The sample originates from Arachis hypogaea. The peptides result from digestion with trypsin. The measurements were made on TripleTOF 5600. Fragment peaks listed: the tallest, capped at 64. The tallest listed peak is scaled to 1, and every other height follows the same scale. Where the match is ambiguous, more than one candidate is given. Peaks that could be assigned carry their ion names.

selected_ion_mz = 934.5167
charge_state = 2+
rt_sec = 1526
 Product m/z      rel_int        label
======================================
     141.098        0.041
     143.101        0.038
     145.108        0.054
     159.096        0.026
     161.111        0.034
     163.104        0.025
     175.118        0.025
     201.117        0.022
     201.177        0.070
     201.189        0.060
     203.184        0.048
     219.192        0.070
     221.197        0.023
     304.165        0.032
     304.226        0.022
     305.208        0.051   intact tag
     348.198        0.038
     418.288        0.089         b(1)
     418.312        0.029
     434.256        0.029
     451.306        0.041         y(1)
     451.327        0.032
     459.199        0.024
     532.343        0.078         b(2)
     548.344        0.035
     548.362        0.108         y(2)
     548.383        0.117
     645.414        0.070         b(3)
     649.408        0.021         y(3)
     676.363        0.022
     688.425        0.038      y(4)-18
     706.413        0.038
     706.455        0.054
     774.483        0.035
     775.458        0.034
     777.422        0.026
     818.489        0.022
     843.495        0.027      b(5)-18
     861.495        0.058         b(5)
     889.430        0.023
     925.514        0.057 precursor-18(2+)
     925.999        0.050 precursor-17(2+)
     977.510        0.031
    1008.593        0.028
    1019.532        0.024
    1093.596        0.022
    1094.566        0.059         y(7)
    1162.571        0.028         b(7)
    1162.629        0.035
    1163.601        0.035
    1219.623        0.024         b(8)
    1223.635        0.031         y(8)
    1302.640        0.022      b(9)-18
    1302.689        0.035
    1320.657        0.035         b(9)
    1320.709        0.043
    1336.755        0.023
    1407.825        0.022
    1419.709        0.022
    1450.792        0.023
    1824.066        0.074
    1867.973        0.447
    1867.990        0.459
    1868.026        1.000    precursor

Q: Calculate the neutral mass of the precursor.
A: 1867.019 Da [(m/z − 1.00728) × 2].

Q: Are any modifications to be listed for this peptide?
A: Yes. Present: an iTRAQ 8-plex tag on the N-terminus and an iTRAQ 8-plex tag on K11.

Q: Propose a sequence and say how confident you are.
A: (itraq8)-INLESWDGTPK(itraq8)
Confidence in the match: 99%